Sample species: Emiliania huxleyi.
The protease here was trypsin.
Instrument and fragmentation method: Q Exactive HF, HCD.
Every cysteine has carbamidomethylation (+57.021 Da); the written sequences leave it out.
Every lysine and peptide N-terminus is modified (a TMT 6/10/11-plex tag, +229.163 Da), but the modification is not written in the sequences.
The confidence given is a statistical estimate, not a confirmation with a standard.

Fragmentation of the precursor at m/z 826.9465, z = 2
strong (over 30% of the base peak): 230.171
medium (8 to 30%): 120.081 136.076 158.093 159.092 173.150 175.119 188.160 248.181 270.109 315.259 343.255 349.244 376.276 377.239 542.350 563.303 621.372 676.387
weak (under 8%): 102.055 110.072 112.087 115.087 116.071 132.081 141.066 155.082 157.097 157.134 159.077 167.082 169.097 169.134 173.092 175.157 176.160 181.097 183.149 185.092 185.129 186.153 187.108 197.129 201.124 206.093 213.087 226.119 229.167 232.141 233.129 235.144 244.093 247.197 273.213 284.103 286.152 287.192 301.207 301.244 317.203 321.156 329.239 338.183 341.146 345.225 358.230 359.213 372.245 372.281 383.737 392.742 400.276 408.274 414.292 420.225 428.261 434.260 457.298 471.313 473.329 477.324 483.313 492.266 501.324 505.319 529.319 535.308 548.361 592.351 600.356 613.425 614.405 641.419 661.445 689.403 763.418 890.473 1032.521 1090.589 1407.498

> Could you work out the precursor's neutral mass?
1651.878 Da; that is (m/z − 1.00728) times 2.

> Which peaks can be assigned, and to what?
[(175.119, "y1 +R"), (338.183, "y2 +Y"), (621.372, "y5 +ALV"), (890.473, "y8 +PGD"), (1090.589, "y10 +LS"), (377.239, "b1 +F"), (434.260, "b2 +G"), (563.303, "b3 +E"), (676.387, "b4 +L"), (763.418, "b5 +S"), (1032.521, "b8 +PGD"), (158.093, "y1-NH3"), (321.156, "y2-NH3"), (420.225, "y3-NH3"), (349.244, "a1"), (535.308, "a3"), (244.093, "internal-GDA"), (270.109, "internal-PGD"), (341.146, "internal-PGDA"), (102.055, "E immonium"), (112.087, "R-NH3 immonium"), (120.081, "F immonium"), (136.076, "Y immonium"), (230.171, "tag ion")]

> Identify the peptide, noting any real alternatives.
FGELSPGDALVYR
Est. probability: 99%

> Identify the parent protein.
ATP phosphoribosyltransferase (EHUX00137_LOCUS14265, A0A7S3S4Z4), residues 65 to 77 (shared; other genes: 4).